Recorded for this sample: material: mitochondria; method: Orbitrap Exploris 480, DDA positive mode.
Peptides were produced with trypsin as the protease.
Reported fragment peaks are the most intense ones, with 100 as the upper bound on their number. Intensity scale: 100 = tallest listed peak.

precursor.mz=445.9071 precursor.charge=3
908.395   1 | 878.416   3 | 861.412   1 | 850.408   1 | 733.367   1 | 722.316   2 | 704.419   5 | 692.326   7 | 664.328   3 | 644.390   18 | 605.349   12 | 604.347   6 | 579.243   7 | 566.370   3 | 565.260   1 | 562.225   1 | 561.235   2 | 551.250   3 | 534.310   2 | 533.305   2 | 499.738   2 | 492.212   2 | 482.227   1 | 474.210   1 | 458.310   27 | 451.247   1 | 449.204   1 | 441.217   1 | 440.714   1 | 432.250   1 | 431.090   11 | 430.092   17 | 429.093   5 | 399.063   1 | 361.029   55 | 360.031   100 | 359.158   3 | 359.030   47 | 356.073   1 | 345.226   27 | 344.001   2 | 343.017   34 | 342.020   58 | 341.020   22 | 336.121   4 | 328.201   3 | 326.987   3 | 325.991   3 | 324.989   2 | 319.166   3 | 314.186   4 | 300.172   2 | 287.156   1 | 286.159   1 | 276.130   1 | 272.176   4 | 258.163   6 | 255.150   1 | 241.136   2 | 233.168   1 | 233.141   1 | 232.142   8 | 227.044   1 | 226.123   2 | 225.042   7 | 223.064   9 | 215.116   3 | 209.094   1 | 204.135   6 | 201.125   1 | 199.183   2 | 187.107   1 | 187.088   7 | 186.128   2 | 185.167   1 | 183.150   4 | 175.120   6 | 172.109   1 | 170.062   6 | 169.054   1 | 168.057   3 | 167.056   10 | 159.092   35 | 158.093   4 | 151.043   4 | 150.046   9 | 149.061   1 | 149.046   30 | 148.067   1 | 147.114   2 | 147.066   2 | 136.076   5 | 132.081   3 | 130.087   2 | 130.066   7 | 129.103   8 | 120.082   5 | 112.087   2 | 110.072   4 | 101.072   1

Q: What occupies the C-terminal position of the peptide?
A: Arginine, i.e. R.

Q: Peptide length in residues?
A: Number of residues: 11.

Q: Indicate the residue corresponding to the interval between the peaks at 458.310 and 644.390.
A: Observed difference: 186.080. Matching residue: tryptophan (W). Residue mass: 186.079.

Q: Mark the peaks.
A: imm(R-NH3) = 112.087; imm(Y) = 136.076; y1-NH3 = 158.093; imm(W) = 159.092; y1 = 175.120; y2-NH3 = 215.116; b2-H2O = 226.123; y2 = 232.142; y5-NH3(2+) = 314.186; y3-NH3 = 328.201; internal-DGY = 336.121; y3 = 345.226; b3 = 359.158; internal-DGYI = 449.204; y4 = 458.310; a5 = 551.250; b5-H2O = 561.235; b5 = 579.243; y5 = 644.390; a6 = 664.328; b6 = 692.326; a7 = 850.408; b7 = 878.416

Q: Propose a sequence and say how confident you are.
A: DKDGYIWILGR, probability 0.99